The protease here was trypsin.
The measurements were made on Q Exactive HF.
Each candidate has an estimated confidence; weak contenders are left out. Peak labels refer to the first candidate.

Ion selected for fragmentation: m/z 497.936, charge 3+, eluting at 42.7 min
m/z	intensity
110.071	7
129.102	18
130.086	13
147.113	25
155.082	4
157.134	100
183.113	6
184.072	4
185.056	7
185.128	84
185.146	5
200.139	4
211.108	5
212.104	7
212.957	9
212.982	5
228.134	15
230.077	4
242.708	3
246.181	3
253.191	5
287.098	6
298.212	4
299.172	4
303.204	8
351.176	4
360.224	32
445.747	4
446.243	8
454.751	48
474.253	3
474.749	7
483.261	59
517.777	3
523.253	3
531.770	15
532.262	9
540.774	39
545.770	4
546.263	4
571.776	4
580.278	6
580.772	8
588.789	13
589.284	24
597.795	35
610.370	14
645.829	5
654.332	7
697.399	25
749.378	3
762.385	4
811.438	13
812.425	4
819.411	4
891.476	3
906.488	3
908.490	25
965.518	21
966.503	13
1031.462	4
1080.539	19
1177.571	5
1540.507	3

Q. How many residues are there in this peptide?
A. It contains 15 residues.

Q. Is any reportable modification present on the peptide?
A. The answer is yes: deamidation on N5.

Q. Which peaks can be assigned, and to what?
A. {"110.07": "imm. H", "129.10": "y1-H2O", "130.09": "y1-NH3", "147.11": "y1", "155.08": "int. GP", "157.13": "a2", "185.13": "b2", "200.14": "int. IN-CO", "212.10": "int. PN", "228.13": "int. IN", "230.08": "int. NN[+0.9840]", "246.18": "y2", "287.10": "int. NN[+0.9840]G", "298.21": "b3", "299.17": "int. AIN", "303.20": "y3", "351.18": "int. HGGV", "360.22": "y4", "445.75": "y9-H2O^2+", "446.24": "y9-NH3^2+", "454.75": "y9^2+", "474.25": "y10-H2O^2+", "474.75": "y10-NH3^2+", "483.26": "y10^2+", "531.77": "y11-H2O^2+", "532.26": "y11-NH3^2+", "540.77": "y11^2+", "588.79": "y12-H2O^2+", "589.28": "y12-NH3^2+", "597.80": "y12^2+", "610.37": "y6", "645.83": "y13-NH3^2+", "654.33": "y13^2+", "697.40": "y7", "811.44": "y8", "891.48": "y9-NH3", "908.49": "y9", "965.52": "y10", "1080.54": "y11", "1177.57": "y12-NH3"}

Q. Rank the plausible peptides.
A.
* LAINN[+0.9840]GPNSLHGGVK, 99%

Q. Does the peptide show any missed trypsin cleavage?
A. Zero missed sites.